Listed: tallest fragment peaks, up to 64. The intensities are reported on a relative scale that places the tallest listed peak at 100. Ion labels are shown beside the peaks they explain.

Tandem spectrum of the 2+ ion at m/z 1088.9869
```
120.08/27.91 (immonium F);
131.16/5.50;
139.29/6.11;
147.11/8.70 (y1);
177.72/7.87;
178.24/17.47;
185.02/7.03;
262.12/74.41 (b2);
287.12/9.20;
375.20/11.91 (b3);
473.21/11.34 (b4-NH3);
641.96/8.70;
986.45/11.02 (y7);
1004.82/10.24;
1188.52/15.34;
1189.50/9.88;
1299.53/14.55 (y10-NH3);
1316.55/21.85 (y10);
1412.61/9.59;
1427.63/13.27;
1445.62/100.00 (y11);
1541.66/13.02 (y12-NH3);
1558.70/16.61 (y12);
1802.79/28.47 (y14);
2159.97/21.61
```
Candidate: FNLDEIEENSYREFEDK
P(correct): 0.90
Modified residues: none
Formula: C95H137N23O36
Explained intensity: 71%
Bond coverage: 7 of 16
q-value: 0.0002
Source protein: Kinetochore protein SPC25 (LOC113491983, A0A7E5V9R8)
Protein positions: 12-28
Protein's organism: Trichoplusia ni

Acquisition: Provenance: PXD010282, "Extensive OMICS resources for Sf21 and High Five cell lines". Organisms in this study: Spodoptera frugiperda and Trichoplusia ni. Sample details: strain: High Five; material: cells; extract: tryptic peptides, high pH reversed-phase prefractionated; method: MaxQuant Andromeda peak list, HCD FTMS. Proteins were cut into peptides with trypsin. Where isotope peaks gave a fragment's charge, it was converted to its singly charged m/z.